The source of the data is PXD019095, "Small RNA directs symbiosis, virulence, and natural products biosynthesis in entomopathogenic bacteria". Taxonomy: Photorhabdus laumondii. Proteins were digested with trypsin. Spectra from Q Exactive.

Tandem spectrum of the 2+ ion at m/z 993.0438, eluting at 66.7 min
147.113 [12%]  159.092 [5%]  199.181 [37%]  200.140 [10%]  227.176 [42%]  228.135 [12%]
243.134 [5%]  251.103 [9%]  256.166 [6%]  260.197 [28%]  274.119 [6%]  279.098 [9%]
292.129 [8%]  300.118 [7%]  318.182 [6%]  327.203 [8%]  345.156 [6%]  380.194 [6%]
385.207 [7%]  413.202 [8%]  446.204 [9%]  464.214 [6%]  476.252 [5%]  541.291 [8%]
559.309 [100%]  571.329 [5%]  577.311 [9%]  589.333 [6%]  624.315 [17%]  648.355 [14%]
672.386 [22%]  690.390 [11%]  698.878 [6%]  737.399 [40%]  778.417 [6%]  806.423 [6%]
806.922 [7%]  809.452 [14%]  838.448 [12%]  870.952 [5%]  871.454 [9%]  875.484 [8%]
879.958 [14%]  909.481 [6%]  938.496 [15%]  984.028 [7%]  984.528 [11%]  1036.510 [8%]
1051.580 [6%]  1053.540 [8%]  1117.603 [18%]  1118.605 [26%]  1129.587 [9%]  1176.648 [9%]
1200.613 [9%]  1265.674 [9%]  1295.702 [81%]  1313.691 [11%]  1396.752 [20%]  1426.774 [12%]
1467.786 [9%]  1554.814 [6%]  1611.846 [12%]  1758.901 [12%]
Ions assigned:
147.11	y1
199.18	a2
227.18	b2
243.13	int. IE
260.20	y2
274.12	int. FGS-H2O
292.13	int. FGS
300.12	int. PSD
318.18	int. LFG
380.19	int. IEH
413.20	int. IPSD
559.31	y5
571.33	b6-H2O
589.33	b6
624.32	int. PFIEH
648.36	y11²⁺
698.88	y12²⁺
737.40	int. PFIEHI
806.42	y15²⁺
806.92	y15²⁺ M+1
809.45	y7
870.95	y16-H2O²⁺
871.45	y16-H2O²⁺ M+1
879.96	y16²⁺
938.50	y8
984.03	prec-H2O²⁺
984.53	prec-NH3²⁺
1051.58	y9
1295.70	y11
1313.69	b12
1396.75	y12
1426.77	b13
1467.79	y13
1554.81	y14
1611.85	y15
1758.90	y16
Top candidate: LLFGSATPFIEHIPSDLK
How sure: 0.99
PTMs: none
Theoretical neutral mass: 1984.0670 Da
Bonds covered: 13 of 17
Organism: Photorhabdus laumondii
Residues whose order the peaks leave open: P8-F9, P14-D16